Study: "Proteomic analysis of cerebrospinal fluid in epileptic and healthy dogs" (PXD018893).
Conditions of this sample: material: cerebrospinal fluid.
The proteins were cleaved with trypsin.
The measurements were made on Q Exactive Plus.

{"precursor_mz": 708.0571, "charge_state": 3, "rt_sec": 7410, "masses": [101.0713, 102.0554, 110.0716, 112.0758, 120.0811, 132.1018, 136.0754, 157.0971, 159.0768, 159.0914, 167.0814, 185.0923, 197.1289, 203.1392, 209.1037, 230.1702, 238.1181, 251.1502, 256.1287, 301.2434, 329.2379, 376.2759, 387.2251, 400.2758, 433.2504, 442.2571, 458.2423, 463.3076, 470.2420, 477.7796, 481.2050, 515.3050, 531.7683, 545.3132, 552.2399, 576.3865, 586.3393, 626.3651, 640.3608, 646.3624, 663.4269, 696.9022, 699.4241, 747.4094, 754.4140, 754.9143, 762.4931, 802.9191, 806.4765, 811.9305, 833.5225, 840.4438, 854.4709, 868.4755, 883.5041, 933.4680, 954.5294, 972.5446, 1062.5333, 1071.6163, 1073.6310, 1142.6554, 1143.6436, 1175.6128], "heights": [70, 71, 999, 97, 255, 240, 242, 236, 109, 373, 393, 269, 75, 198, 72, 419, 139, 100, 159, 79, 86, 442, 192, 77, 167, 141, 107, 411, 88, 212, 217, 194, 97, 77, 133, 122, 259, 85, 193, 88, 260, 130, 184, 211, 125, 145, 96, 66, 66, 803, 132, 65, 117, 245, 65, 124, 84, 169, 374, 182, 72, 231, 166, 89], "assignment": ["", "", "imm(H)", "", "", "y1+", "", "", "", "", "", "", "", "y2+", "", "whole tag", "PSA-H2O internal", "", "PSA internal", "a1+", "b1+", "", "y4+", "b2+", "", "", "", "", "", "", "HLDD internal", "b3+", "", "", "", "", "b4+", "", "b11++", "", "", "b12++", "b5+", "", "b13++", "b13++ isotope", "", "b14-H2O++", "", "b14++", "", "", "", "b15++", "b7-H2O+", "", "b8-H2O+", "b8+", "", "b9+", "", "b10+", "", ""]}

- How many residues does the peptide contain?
  Residue count: 19.

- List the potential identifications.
  1. (tmt)-VADALTTAVAHLDDLPSAL - confident

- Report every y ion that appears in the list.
  y1, y2 and y4.

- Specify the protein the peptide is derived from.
  Hemoglobin subunit alpha1 (HBQ1, A0A5B8JID5), residues 63 to 81.